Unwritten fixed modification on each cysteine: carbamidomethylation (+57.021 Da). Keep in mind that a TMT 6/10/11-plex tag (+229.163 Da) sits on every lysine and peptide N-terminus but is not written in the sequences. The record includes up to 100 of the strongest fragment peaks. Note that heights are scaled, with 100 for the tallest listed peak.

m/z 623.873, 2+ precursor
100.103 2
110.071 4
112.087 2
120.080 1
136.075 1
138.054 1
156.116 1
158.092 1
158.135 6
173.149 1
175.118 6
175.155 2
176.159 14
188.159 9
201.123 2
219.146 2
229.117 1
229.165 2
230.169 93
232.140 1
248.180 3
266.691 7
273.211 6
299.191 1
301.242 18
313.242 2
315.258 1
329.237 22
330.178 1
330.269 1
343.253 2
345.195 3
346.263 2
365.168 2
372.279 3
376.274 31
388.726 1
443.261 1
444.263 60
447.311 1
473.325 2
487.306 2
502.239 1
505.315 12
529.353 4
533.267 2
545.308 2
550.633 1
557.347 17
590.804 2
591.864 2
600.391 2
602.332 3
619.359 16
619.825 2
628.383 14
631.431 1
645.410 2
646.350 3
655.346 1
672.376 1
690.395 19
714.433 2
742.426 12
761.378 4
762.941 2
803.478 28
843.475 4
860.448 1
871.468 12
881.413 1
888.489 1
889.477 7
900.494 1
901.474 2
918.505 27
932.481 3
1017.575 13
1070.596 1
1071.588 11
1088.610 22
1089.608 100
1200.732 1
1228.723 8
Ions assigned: internal DL-CO (201.123) | internal DL (229.117) | whole tag (230.169) | a1 (301.242) | b1 (329.237) | y1 (376.274) | b2 (444.263) | y2-H2O (487.306) | y2 (505.315) | a3 (529.353) | b3 (557.347) | a4 (600.391) | y3-NH3 (602.332) | y3 (619.359) | b4 (628.383) | y4 (690.395) | a5 (714.433) | b5 (742.426) | y5 (803.478) | a6 (843.475) | b6 (871.468) | y6-H2O (900.494) | y6-NH3 (901.474) | y6 (918.505)
Sequences that fit:
1) VDLANEK (99%)
Modified residues: only the fixed ones
Elemental formula: C49[13C]8H97N11[15N]2O17
Monoisotopic mass: 1245.7334 Da
Share of listed intensity explained: 58%
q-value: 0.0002
Taxon: Nematostella vectensis
Precursor neutral mass: 1245.731 Da
Residues whose order the peaks leave open: none

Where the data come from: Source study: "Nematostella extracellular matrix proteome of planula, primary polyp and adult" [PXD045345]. The origin of the sample is Nematostella vectensis. The sample: material: decellularized mesoglea (extracellular matrix). Protease: trypsin. Instrument = Q Exactive.